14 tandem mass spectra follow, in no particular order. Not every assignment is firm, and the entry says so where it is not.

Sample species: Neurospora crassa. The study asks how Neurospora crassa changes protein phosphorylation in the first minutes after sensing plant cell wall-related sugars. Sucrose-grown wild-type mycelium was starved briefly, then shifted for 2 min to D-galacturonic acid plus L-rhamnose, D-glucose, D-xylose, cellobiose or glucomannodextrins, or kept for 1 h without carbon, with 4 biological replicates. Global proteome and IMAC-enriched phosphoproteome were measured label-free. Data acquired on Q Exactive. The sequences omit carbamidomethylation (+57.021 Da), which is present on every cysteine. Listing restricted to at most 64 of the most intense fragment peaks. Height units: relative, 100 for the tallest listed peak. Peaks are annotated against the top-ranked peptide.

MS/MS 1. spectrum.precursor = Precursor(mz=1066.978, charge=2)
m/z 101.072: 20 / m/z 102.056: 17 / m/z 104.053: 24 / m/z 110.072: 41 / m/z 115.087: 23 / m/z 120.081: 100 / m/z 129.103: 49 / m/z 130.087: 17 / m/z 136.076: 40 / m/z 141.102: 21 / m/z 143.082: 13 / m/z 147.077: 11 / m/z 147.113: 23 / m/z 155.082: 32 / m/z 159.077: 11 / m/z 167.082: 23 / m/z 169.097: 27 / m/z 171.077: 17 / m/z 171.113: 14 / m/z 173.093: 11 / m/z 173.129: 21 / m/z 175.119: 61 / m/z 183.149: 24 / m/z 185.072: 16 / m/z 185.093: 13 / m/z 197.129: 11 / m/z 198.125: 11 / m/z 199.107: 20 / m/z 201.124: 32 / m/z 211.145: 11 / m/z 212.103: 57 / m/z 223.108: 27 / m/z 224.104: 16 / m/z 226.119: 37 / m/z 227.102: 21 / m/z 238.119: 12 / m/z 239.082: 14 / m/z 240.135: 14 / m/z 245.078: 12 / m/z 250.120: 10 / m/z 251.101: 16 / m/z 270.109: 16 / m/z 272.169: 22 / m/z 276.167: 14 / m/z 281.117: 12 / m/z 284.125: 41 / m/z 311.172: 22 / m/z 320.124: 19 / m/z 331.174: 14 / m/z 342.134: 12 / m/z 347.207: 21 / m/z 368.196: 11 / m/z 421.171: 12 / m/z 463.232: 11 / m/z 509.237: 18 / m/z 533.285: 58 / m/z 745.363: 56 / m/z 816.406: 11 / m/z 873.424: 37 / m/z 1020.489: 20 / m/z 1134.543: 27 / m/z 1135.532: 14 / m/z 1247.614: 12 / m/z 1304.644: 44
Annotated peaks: {"imm. F": 120.081, "imm. Y": 136.076, "y1": 175.119, "a2": 223.108, "internal-GAP": 226.119, "b2": 251.101, "y2": 276.167, "internal-APD": 284.125, "internal-PNV": 311.172, "b3-98": 320.124, "y3": 347.207, "internal-PNVG": 368.196, "b4-98": 421.171, "y4": 533.285, "y6": 745.363, "y7": 816.406, "y8": 873.424, "y9": 1020.489, "y10": 1134.543, "y10 isotope": 1135.532, "y11": 1247.614, "y12": 1304.644}
Peptide candidates:
1. SYS[Phospho]TPNVGLNFGAPDWATR - 0.50
2. SYST[Phospho]PNVGLNFGAPDWATR - 0.40
3. S[Phospho]YSTPNVGLNFGAPDWATR - 0.05
Too few site-determining ions to place the modification firmly.

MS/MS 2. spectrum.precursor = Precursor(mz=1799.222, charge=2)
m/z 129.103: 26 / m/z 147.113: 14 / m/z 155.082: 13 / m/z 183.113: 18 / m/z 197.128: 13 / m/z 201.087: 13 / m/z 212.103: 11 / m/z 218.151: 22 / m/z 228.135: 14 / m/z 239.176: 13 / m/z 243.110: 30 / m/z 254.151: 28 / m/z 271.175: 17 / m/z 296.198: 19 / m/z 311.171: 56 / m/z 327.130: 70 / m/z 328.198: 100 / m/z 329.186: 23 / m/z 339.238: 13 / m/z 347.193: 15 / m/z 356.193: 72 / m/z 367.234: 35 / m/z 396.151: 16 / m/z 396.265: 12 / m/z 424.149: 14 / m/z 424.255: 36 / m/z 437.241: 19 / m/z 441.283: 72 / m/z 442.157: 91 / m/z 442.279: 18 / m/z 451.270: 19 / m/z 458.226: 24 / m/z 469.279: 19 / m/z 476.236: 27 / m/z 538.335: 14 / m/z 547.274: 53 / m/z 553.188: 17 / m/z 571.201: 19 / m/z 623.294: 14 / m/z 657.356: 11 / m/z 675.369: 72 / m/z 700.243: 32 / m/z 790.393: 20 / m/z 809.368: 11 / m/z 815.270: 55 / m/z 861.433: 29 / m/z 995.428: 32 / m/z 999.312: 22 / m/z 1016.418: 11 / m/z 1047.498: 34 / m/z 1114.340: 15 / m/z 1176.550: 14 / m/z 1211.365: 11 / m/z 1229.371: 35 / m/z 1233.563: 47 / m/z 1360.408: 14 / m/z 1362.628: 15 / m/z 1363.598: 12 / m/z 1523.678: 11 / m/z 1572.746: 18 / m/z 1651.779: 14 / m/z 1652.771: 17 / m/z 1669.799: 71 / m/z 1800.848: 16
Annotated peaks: {"y1-18": 129.103, "y1": 147.113, "internal-PGG": 212.103, "y2": 218.151, "b3": 228.135, "internal-GGAG": 243.110, "internal-PGGD": 327.130, "a5": 328.198, "y3-18": 329.186, "y3": 347.193, "b5": 356.193, "internal-PPLE": 437.241, "a6": 441.283, "internal-PGGDD": 442.157, "a6 isotope": 442.279, "b6-18": 451.270, "y4-18": 458.226, "b6": 469.279, "y4": 476.236, "y5": 547.274, "internal-PGGDDE": 571.201, "y6-18": 657.356, "y6": 675.369, "y7": 790.393, "y8": 861.433, "y10": 1047.498, "y11": 1176.550, "y12": 1233.563, "y15": 1572.746, "y16-18": 1651.779, "y16-17": 1652.771, "y16": 1669.799, "y17": 1800.848}
Peptide candidates:
1. LGGAGLPGGDDEEDS[Phospho]DDDMPPLEGEGEADKAEEAK at M+2 - 0.99

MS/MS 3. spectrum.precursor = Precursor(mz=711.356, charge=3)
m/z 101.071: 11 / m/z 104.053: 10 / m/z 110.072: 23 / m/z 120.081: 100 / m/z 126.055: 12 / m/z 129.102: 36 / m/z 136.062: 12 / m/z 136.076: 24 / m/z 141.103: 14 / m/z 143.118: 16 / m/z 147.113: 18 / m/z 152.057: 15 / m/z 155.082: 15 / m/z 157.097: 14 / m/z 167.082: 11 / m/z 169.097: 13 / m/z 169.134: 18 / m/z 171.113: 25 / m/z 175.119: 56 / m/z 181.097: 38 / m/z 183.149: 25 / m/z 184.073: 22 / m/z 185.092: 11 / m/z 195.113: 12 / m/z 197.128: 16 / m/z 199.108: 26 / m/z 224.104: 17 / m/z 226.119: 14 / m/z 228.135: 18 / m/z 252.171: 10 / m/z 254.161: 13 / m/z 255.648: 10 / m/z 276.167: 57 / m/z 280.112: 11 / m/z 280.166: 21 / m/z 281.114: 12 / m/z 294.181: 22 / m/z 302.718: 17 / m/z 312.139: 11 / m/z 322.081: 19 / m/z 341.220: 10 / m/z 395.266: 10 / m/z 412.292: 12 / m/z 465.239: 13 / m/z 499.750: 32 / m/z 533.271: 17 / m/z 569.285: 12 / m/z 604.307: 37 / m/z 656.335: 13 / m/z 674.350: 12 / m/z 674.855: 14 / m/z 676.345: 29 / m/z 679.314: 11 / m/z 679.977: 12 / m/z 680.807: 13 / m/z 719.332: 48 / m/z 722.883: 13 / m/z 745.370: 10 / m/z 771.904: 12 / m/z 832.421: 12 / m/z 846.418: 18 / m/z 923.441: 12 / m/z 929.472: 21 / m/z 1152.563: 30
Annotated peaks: no ion series assigned
Peptide candidates: no confident match

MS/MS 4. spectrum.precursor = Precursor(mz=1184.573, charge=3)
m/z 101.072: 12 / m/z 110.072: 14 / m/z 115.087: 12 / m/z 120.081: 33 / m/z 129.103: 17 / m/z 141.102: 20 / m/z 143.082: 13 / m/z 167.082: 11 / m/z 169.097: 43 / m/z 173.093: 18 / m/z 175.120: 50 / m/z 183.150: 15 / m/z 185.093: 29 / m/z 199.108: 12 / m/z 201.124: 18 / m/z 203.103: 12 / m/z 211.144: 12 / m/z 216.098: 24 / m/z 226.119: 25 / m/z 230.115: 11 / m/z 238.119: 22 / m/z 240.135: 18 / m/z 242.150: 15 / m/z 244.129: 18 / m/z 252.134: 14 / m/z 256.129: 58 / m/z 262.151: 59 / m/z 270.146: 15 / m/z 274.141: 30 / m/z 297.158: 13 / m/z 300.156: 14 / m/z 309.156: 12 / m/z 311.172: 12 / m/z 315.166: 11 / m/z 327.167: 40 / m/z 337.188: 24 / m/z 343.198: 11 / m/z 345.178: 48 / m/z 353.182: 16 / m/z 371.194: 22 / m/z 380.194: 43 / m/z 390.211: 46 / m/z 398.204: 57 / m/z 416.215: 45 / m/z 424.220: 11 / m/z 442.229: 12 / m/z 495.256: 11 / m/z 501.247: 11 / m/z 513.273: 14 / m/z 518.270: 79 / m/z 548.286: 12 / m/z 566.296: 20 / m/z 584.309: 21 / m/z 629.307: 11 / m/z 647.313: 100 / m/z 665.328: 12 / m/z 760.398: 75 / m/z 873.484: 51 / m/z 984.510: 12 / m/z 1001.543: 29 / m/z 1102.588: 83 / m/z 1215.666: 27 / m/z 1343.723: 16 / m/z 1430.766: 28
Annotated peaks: no ion series assigned
Peptide candidates: no confident match

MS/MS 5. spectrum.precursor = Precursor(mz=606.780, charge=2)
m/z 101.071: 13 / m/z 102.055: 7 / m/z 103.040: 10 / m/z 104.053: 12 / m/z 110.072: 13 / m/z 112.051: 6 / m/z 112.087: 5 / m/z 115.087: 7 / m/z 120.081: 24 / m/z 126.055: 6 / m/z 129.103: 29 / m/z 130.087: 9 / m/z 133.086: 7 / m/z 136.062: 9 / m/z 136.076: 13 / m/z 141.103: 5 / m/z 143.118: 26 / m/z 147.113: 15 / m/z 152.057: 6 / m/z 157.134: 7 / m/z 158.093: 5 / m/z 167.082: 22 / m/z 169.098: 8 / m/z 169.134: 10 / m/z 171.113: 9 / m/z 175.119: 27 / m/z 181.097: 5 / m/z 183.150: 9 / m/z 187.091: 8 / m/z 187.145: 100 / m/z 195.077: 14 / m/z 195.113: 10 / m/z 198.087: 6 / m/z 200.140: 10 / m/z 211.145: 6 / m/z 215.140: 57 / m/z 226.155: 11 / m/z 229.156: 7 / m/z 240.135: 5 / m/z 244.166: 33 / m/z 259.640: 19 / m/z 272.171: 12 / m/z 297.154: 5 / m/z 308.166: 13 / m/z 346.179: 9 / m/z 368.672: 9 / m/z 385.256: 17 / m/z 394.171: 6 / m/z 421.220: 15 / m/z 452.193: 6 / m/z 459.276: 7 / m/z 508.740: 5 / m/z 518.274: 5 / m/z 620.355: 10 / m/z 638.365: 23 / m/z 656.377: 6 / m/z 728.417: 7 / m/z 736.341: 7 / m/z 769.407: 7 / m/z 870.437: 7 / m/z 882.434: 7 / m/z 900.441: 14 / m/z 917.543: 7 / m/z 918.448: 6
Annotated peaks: {"imm. M": 104.053, "imm. R-17": 112.087, "y1-17": 158.093, "y1": 175.119, "a2": 187.145, "b2": 215.140, "b3": 346.179, "y6(2+)": 368.672, "y3": 385.256, "y6-98": 638.365, "y6": 736.341, "y7-98": 769.407, "y8-98": 900.441}
Peptide candidates:
1. TIMMPSS[Phospho]PIR - 0.75
2. TIMMPS[Phospho]SPIR - 0.25
Too few site-determining ions to place the modification firmly.

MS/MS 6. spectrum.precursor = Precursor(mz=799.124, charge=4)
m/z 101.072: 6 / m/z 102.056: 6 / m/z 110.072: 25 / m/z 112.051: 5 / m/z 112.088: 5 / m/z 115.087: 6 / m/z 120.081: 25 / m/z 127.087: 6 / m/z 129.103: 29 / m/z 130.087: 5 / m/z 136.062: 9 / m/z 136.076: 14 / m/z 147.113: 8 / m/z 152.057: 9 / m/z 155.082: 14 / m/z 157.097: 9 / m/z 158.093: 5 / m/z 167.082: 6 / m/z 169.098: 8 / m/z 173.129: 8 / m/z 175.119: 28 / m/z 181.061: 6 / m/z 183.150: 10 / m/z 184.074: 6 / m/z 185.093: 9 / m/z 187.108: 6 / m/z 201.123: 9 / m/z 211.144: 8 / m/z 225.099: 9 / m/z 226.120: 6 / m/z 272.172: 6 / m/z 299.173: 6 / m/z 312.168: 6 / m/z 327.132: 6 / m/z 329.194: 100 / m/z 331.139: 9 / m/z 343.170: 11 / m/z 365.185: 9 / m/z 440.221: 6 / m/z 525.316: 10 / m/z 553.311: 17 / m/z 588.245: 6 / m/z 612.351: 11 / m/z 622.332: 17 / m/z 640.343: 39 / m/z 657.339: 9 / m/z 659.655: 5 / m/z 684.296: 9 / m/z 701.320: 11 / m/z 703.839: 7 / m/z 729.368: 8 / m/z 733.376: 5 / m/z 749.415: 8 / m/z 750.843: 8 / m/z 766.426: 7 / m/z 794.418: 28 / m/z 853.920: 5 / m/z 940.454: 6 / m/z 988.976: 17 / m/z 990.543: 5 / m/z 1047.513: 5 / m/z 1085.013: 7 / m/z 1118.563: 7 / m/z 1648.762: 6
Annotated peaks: no ion series assigned
Peptide candidates: unknown

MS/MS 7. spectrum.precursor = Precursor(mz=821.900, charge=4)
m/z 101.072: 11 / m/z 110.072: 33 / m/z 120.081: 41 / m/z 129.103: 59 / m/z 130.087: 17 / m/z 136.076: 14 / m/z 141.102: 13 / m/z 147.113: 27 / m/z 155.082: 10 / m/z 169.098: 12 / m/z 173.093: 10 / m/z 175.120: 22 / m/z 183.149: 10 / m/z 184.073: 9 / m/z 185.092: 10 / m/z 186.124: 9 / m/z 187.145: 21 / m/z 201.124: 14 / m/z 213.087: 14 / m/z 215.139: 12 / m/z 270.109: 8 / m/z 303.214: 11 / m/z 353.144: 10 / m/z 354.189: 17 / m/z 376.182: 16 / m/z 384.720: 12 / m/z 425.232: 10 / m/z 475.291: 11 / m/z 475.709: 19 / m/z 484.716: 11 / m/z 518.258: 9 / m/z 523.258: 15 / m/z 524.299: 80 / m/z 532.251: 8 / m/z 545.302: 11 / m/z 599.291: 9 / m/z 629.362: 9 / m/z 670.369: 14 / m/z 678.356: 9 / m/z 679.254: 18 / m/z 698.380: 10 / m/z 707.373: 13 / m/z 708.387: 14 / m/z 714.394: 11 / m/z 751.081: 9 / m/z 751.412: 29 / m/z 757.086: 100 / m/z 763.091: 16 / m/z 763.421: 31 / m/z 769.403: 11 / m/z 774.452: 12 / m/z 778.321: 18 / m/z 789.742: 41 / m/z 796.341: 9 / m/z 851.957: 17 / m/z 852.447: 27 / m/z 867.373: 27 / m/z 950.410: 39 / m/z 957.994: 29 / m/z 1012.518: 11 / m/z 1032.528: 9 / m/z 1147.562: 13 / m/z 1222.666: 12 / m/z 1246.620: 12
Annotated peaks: no ion series assigned
Peptide candidates: unassigned

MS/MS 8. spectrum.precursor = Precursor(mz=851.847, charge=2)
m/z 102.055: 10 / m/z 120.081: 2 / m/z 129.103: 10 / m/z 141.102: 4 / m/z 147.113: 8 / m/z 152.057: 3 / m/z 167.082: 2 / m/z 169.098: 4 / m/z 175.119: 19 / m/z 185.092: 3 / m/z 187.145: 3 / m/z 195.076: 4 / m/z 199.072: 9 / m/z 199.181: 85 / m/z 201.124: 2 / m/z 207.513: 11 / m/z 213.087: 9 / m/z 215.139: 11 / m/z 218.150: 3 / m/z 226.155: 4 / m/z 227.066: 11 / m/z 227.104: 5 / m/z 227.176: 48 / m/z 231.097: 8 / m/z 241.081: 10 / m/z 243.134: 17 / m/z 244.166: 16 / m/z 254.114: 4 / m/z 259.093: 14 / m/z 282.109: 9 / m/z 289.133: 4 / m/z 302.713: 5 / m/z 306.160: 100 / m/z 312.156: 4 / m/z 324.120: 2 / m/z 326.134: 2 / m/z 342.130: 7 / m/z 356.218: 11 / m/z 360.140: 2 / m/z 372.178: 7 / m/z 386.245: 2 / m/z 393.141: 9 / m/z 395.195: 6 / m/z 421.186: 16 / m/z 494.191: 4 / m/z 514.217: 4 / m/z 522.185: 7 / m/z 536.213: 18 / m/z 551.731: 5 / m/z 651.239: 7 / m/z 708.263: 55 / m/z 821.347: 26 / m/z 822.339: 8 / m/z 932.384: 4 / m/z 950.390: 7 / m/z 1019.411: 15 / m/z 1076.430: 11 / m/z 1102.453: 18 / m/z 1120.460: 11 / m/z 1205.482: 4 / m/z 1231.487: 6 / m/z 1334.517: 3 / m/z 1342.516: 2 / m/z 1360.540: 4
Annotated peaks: {"imm. E": 102.055, "y1": 175.119, "a2": 199.181, "internal-ET-18": 213.087, "internal-LE-28": 215.139, "b2": 227.176, "internal-ET": 231.097, "internal-EE-18": 241.081, "internal-LE": 243.134, "internal-EE": 259.093, "y2-17": 289.133, "y2": 306.160, "internal-EET-18": 342.130, "b3": 356.218, "internal-EET": 360.140, "internal-LEE": 372.178, "y3": 421.186, "y4": 536.213, "y5": 651.239, "y6": 708.263, "y7": 821.347, "y7 isotope": 822.339, "y8-18": 932.384, "y8": 950.390, "y9-98": 1019.411, "y10-98": 1120.460}
Peptide candidates:
1. LLEETS[Phospho]ELGDDDMR - 0.90
2. LLEET[Phospho]SELGDDDMR - 0.10
Too few site-determining ions to place the modification firmly.

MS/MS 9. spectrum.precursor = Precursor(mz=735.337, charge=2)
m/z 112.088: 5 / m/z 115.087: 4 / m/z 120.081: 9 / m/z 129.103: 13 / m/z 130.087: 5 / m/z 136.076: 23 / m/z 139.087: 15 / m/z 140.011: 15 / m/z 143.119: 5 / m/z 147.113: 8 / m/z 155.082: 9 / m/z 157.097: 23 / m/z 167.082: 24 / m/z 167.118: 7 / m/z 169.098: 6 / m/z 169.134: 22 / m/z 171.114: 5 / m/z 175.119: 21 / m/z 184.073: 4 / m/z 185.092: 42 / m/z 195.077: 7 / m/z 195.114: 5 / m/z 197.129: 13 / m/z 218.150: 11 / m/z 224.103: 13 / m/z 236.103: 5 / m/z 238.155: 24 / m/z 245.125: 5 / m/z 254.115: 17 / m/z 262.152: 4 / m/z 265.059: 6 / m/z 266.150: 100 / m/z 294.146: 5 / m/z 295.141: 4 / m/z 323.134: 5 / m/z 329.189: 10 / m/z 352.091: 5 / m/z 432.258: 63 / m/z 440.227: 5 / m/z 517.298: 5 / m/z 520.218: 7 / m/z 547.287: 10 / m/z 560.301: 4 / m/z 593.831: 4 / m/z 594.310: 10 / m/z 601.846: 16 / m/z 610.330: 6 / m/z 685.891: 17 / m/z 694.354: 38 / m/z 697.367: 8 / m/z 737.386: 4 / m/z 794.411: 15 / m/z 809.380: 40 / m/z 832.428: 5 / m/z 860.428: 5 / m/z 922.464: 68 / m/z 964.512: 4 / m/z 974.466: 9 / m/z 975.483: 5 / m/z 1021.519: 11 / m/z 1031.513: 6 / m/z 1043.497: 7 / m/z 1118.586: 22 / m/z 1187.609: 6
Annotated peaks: {"imm. R-17": 112.088, "imm. F": 120.081, "internal-GL-28": 143.119, "a2": 157.097, "b2-18": 167.082, "internal-PV-28": 169.134, "internal-GL": 171.114, "y1": 175.119, "b2": 185.092, "internal-PV": 197.129, "y2-17": 245.125, "b3-98": 254.115, "y2": 262.152, "internal-PS[Phospho]": 265.059, "b3": 352.091, "y4": 432.258, "y5": 547.287, "y11-98(2+)": 594.310, "y6": 694.354, "y7": 809.380, "y8": 922.464, "y10": 1118.586, "y11-98": 1187.609}
Peptide candidates:
1. SPS[Phospho]PVIDFDGLSR - 0.90
2. S[Phospho]PSPVIDFDGLSR - 0.05
Too few site-determining ions to place the modification firmly.

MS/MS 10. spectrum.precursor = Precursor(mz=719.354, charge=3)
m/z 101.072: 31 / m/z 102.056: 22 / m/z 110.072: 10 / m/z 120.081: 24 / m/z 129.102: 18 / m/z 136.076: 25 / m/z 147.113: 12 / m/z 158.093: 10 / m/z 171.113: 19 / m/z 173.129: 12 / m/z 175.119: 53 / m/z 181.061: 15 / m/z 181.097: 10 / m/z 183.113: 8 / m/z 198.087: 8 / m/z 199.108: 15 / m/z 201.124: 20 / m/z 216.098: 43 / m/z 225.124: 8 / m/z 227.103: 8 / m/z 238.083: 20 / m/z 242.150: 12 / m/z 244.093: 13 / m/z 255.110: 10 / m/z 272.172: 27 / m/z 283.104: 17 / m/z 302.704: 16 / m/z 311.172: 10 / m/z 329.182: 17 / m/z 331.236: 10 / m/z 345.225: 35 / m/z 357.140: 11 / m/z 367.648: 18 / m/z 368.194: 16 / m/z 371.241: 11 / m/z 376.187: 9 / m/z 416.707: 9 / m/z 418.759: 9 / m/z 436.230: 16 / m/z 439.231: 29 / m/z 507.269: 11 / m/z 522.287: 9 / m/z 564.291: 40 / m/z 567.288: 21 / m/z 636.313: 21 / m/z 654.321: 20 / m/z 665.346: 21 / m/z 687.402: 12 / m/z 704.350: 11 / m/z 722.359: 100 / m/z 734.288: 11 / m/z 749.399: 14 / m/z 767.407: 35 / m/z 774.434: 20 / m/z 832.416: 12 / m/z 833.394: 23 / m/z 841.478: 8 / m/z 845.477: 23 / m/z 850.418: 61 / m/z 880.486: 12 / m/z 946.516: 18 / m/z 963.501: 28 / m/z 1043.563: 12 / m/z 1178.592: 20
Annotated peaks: {"imm. Q": 101.072, "imm. F": 120.081, "y1-17": 158.093, "internal-SL-28": 173.129, "y1": 175.119, "b2-98": 183.113, "internal-QS-18": 198.087, "internal-SL": 201.124, "internal-QS": 216.098, "internal-QL": 242.150, "internal-QSL-18": 311.172, "internal-QSL": 329.182, "b5-98": 368.194, "y8-18(2+)": 416.707, "y3": 436.230, "b6-98": 439.231, "y4": 507.269, "y5": 564.291, "b7-98": 567.288, "b8-98": 654.321, "y7-18": 704.350, "y7": 722.359, "b8-18": 734.288, "b9-98": 767.407, "y8-17": 833.394, "y8": 850.418, "b10-98": 880.486, "y9": 963.501, "y11": 1178.592}
Peptide candidates:
1. LS[Phospho]GGAAQSLLSQLQGTGAFNR - 0.95
2. LSGGAAQS[Phospho]LLSQLQGTGAFNR - 0.05
Too few site-determining ions to place the modification firmly.

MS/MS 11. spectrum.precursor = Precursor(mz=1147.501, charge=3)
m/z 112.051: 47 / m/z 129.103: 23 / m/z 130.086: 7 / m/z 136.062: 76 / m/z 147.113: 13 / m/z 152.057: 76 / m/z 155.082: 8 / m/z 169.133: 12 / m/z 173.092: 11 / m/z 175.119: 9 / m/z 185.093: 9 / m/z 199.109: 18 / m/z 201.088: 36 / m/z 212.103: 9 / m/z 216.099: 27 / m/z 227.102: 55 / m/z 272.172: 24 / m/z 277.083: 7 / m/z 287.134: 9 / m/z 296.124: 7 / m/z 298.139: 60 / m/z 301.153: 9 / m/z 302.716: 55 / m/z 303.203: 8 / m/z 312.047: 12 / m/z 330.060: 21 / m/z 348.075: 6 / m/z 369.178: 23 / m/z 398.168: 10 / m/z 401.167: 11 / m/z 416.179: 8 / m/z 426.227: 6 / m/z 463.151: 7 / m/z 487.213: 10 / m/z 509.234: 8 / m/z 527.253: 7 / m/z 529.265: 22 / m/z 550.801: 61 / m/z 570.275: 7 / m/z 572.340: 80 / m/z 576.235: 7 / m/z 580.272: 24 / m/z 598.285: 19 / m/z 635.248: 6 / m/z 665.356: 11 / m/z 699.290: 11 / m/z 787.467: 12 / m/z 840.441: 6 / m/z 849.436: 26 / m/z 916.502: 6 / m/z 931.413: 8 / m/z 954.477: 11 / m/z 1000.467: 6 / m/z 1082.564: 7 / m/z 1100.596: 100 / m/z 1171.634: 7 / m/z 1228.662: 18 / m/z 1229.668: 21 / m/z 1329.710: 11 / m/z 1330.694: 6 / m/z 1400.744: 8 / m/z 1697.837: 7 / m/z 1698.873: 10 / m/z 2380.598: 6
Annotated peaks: no ion series assigned
Peptide candidates: unknown

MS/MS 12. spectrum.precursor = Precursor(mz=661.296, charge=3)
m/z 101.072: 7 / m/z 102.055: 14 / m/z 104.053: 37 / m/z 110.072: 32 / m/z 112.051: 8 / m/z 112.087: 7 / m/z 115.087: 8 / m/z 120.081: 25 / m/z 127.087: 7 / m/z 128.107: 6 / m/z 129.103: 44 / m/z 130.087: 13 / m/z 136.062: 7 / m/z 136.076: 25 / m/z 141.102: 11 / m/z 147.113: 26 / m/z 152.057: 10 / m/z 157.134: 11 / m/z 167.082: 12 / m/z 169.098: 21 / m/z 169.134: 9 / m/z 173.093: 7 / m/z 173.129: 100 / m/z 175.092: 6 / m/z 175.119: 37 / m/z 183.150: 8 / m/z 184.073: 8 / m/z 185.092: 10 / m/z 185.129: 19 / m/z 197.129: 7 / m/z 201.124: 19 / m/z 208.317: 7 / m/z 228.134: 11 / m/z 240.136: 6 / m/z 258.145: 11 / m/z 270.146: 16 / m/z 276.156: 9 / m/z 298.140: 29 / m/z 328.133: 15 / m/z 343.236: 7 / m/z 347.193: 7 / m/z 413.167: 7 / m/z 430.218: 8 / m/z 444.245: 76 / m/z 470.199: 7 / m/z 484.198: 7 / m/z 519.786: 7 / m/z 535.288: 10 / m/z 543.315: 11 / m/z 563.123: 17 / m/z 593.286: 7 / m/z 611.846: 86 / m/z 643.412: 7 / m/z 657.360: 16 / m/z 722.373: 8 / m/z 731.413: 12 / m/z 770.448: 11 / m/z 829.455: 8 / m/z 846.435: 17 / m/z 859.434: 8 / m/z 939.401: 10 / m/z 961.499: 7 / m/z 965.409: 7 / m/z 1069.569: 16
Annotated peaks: no ion series assigned
Peptide candidates: unidentified

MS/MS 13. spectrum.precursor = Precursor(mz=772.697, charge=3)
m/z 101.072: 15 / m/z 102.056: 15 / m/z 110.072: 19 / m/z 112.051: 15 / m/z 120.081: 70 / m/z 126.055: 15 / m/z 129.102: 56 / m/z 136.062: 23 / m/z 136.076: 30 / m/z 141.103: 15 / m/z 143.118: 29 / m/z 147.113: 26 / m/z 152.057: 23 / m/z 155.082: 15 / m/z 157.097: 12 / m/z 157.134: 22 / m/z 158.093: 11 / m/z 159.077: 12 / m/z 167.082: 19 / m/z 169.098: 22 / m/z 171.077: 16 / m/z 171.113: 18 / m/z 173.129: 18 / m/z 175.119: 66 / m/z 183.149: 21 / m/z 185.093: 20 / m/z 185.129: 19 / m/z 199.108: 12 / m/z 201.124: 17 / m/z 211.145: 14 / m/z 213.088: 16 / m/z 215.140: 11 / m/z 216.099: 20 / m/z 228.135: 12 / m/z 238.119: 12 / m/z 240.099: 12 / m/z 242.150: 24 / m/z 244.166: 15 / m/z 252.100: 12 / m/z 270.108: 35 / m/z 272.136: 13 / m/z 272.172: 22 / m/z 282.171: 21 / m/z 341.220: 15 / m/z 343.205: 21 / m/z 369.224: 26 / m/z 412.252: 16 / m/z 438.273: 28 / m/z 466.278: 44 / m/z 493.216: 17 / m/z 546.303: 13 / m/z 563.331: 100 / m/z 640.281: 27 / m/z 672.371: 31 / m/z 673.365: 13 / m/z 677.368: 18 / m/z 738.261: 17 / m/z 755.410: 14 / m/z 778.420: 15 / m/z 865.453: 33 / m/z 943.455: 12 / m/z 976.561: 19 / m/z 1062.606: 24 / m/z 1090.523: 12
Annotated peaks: no ion series assigned
Peptide candidates: unknown

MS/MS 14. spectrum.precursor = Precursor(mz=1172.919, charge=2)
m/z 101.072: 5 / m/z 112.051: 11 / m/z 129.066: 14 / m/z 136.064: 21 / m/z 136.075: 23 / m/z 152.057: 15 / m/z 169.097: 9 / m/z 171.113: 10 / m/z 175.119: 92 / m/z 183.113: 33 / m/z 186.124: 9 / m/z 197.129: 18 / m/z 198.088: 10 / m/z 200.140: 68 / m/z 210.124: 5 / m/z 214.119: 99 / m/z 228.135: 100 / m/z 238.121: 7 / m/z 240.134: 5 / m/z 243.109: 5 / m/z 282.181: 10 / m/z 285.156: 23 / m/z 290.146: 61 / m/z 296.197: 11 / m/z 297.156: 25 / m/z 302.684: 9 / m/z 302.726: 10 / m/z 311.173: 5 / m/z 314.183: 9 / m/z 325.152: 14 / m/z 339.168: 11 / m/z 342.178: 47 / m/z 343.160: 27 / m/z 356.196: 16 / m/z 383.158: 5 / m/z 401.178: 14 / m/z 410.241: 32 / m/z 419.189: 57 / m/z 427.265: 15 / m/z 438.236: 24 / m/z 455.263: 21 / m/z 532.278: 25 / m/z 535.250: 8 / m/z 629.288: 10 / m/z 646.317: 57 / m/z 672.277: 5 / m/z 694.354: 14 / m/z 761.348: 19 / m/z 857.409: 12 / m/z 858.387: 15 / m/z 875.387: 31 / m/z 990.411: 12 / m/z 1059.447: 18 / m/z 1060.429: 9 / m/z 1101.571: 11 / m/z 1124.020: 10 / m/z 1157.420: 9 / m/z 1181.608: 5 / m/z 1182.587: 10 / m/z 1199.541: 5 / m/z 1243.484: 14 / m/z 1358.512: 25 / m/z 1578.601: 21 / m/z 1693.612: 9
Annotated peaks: no ion series assigned
Peptide candidates: no peptide assigned